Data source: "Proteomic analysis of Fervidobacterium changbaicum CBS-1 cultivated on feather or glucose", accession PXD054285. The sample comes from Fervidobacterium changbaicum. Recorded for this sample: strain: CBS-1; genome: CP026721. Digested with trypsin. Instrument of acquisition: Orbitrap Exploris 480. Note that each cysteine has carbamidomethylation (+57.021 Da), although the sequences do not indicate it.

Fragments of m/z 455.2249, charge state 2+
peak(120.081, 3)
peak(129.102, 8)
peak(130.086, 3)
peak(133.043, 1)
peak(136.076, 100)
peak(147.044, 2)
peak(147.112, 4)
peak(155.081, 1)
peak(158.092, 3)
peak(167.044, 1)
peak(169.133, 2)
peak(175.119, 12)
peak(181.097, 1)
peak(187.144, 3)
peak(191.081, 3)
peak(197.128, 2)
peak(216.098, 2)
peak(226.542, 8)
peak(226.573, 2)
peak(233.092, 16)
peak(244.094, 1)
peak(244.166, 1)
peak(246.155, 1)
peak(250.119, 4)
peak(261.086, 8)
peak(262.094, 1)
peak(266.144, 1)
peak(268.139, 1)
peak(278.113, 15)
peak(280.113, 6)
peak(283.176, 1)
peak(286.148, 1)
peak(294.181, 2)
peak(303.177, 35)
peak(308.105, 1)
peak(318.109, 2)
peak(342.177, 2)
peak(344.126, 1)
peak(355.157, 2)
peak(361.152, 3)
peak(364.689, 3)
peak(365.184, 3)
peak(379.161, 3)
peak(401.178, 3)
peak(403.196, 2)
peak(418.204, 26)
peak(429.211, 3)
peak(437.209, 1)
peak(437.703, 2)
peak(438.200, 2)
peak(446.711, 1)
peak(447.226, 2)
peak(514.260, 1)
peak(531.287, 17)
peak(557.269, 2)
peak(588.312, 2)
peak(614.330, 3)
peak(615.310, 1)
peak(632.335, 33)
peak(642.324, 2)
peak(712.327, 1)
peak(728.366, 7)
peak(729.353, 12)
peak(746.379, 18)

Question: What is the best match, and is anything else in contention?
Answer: YNTLDGAR (very high)

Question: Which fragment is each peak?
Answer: 175.119 y1, 246.155 y2, 303.177 y3, 418.204 y4, 531.287 y5, 632.335 y6, 746.379 y7, 278.113 b2, 379.161 b3, 158.092 y1-NH3, 286.148 y3-NH3, 401.178 y4-NH3, 514.260 y5-NH3, 614.330 y6-H2O, 615.310 y6-NH3, 728.366 y7-H2O, 729.353 y7-NH3, 364.689 y7-H2O²⁺, 261.086 b2-NH3, 361.152 b3-H2O, 250.119 a2, 446.711 precursor-NH3²⁺, 216.098 internal-NT, 244.094 internal-DGA, 136.076 imm. Y

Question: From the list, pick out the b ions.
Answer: b2 and b3.